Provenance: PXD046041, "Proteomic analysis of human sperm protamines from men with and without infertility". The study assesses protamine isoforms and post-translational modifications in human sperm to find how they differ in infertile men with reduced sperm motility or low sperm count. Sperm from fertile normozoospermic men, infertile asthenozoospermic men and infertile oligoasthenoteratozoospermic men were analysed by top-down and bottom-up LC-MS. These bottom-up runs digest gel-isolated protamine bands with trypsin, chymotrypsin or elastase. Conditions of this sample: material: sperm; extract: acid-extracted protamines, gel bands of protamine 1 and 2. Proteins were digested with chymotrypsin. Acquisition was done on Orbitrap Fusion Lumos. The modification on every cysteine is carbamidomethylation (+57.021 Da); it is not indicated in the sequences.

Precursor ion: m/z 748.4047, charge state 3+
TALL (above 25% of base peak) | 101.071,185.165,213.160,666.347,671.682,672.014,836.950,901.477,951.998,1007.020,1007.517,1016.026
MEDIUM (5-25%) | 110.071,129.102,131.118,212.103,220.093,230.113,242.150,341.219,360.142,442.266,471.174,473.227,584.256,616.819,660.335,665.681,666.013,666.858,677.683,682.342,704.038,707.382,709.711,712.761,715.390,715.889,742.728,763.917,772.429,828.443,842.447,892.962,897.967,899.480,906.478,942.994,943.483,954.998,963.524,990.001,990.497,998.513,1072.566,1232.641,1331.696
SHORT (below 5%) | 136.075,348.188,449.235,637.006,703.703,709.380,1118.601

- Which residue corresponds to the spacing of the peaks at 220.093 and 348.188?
  Gap 128.095: lysine (K), residue mass 128.095.

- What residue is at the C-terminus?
  S (serine).

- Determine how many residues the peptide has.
  Its length is 19 residues.

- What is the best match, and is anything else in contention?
  1) VLQTEELVVNKQQRETKNS, 99%

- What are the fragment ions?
  220.093 (y2), 348.188 (y3), 449.235 (y4), 990.497 (y8), 1118.601 (y9), 1232.641 (y10), 616.819 (y10 2+), 1331.696 (y11), 666.347 (y11 2+), 715.889 (y12 2+), 772.429 (y13 2+), 836.950 (y14 2+), 901.477 (y15 2+), 951.998 (y16 2+), 1016.026 (y17 2+), 677.683 (y17 3+), 1072.566 (y18 2+), 213.160 (b2), 341.219 (b3), 442.266 (b4), 707.382 (y12-NH3 2+), 763.917 (y13-NH3 2+), 828.443 (y14-NH3 2+), 892.962 (y15-NH3 2+), 942.994 (y16-H2O 2+), 943.483 (y16-NH3 2+), 1007.020 (y17-H2O 2+), 1007.517 (y17-NH3 2+), 682.342 (b6-H2O), 185.165 (a2), 742.728 (p-NH3 3+), 212.103 (QT-H2O internal), 230.113 (QT internal), 242.150 (LQ internal), 360.142 (TEE internal), 473.227 (TEEL internal), 101.071 (imm(Q))